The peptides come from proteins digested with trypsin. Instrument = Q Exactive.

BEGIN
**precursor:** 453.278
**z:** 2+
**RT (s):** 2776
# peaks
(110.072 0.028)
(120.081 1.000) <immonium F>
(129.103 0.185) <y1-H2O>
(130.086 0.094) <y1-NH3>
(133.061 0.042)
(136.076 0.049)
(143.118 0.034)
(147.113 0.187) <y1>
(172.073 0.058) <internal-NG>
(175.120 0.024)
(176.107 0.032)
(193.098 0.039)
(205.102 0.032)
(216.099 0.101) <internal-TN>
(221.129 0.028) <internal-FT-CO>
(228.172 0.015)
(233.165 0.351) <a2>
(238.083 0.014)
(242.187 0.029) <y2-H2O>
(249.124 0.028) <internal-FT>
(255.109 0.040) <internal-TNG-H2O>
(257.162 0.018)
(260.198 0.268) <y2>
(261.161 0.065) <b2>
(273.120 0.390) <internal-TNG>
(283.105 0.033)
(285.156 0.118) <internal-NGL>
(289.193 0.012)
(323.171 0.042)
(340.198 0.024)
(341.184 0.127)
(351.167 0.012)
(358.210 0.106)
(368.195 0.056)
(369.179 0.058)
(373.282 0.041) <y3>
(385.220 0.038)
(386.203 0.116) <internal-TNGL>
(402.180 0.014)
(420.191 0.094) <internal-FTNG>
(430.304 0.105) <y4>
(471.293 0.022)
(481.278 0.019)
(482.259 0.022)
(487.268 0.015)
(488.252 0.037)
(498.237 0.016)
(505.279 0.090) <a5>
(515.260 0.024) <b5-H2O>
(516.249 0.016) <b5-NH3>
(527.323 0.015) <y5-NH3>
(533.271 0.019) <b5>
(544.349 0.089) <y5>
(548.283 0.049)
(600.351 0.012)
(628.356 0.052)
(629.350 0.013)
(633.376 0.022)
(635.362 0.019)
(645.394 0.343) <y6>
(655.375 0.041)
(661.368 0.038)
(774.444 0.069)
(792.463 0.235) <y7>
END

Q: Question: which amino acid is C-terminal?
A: K = lysine.

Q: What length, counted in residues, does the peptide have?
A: Residue count: 8.

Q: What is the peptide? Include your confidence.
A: IFTNGLLK 0.98

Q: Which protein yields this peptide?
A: Ion-translocating oxidoreductase complex subunit E (rnfE, A0A0B7GRE1, Treponema phagedenis), residues 7 to 14; it is shared, with other genes numbering 1.

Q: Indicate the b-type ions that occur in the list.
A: b2 and b5.